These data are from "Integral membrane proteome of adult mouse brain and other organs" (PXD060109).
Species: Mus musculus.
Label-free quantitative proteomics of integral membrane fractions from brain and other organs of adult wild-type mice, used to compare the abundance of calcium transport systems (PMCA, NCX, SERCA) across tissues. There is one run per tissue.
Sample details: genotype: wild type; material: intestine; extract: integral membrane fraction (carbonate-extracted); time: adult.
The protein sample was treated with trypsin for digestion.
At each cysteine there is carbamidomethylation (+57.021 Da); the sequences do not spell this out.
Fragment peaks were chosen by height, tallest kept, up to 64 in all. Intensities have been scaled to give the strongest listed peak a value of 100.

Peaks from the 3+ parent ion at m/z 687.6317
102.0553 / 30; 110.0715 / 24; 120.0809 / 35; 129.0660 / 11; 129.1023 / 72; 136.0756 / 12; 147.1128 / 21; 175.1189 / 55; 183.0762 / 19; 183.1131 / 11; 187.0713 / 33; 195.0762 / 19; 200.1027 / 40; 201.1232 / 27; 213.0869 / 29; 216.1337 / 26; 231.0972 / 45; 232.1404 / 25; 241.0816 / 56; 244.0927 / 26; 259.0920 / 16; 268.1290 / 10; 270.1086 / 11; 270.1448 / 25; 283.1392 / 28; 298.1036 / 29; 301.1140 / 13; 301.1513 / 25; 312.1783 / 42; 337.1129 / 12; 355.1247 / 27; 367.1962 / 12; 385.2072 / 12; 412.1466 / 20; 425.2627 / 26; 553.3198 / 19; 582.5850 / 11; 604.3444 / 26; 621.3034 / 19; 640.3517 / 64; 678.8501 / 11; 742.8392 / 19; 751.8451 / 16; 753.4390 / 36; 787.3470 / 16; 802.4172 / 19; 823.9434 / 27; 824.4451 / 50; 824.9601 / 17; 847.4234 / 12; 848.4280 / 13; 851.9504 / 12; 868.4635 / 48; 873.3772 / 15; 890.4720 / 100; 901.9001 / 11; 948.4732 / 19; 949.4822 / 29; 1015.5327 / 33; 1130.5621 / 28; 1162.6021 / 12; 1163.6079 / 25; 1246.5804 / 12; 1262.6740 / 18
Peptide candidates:
  EEGGGEEDQDFDLSQLHR [0.99]
Molecular formula: C84H125N25O36; Theoretical neutral mass: 2059.8719 Da; Precursor mass error: +0.7 ppm; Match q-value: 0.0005; Protein match: Cadherin-1 (Cdh1, P09803); Precursor neutral mass: 2059.873 Da; Peptide ends: one end was not made by the enzyme
Assigned peaks: a1 at 102.0553 | imm. H at 110.0715 | imm. F at 120.0809 | y1 at 175.1189 | int. LS-18 at 183.1131 | int. EG at 187.0713 | int. LS at 201.1232 | a2 at 231.0972 | b2-18 at 241.0816 | int. DQ at 244.0927 | b2 at 259.0920 | b3-18 at 298.1036 | int. EGGG at 301.1140 | y2 at 312.1783 | b4-18 at 355.1247 | b5-18 at 412.1466 | y3 at 425.2627 | y4 at 553.3198 | y10-17^2 at 621.3034 | y5 at 640.3517 | y12-18^2 at 742.8392 | y12^2 at 751.8451 | y6 at 753.4390 | y7 at 868.4635 | y16^2 at 901.9001 | y8 at 1015.5327 | y9 at 1130.5621